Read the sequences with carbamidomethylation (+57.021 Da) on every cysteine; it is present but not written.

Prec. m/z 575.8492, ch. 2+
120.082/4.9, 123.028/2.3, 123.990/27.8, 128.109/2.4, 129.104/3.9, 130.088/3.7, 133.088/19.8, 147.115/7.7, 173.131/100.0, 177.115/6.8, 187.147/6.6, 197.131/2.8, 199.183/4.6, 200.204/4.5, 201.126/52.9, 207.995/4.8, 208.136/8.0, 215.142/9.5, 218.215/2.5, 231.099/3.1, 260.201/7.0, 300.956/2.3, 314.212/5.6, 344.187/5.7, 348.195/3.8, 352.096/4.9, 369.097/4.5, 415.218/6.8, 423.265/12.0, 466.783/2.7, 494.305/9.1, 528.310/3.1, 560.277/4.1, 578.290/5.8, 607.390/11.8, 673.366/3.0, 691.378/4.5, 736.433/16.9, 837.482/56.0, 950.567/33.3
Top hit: SLITELAYLK, confident, 99%
Modified residues: none
Mass error: +16.8 ppm
Matched intensity: 74%
Bonds covered: 8 of 9
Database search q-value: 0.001
Organism: Carnobacterium maltaromaticum
Measured neutral mass: 1149.684 Da
Order not shown by the fragments: S1-L2
Peak labels: 147.115 -> y1 | 260.201 -> y2 | 423.265 -> y3 | 494.305 -> y4 | 607.390 -> y5 | 736.433 -> y6 | 837.482 -> y7 | 950.567 -> y8 | 201.126 -> b2 | 314.212 -> b3 | 129.104 -> y1-H2O | 130.088 -> y1-NH3 | 466.783 -> y8-H2O²⁺ | 173.131 -> a2 | 187.147 -> int(IT-CO) | 197.131 -> int(IT-H2O) | 215.142 -> int(IT) | 231.099 -> int(TE) | 344.187 -> int(ITE) | 348.195 -> int(LAY)

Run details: The enzyme used for digestion was trypsin. The fragmentation method was HCD, and the measurements were made on Q Exactive HF-X.